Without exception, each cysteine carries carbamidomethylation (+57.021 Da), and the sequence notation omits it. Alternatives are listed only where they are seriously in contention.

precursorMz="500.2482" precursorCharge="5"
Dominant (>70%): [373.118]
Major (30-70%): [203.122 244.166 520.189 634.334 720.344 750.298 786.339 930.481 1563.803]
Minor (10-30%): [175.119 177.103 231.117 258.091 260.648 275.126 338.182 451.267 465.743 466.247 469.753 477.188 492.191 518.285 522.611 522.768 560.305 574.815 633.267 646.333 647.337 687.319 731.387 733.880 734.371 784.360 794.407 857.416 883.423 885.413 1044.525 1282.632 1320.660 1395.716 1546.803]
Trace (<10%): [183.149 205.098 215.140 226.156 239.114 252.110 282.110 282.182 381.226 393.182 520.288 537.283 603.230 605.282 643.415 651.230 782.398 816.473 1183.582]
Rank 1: MVPCDFIAPAITHNPLSDHHPK
Estimated confidence: very strong
Next best: none close
Modified residues: only the fixed ones
Cleavages seen: 14 of 21
Taxon: Enterobacter cloacae
Order taken from the database: P3-D5, I7-A8, T12-H13, P15-L16, S17-D18, P21-K22
Ion assignments: a2 at 203.122, y2-H2O at 226.156, b2 at 231.117, y2 at 244.166, IAP internal at 282.182, PCD internal at 373.118, y3 at 381.226, y8++ at 465.743, SDHH internal at 477.188, y4 at 518.285, PCDF internal at 520.189, PAITH internal at 520.288, y9++ at 522.768, b5 at 603.230, PCDFI internal at 633.267, PAITHN internal at 634.334, PLSDHH internal at 687.319, y6 at 720.344, y13++ at 733.880, b6 at 750.298, y8 at 930.481, y9 at 1044.525, y21++ at 1183.582, y11 at 1282.632, y12 at 1395.716, y14 at 1563.803

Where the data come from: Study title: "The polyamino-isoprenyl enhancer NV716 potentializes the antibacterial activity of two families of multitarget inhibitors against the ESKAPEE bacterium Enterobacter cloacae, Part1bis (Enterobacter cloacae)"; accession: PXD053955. Organism(s): Enterobacter cloacae. Sample details: strain: ATCC 23355; material: cell lysate; extract: streptavidin enrichment of click-labelled proteins. Enzyme used for proteolysis: trypsin. Measured on Q Exactive Plus. The peak lists were processed by MaxQuant, which moves fragments of known charge to their 1+ m/z.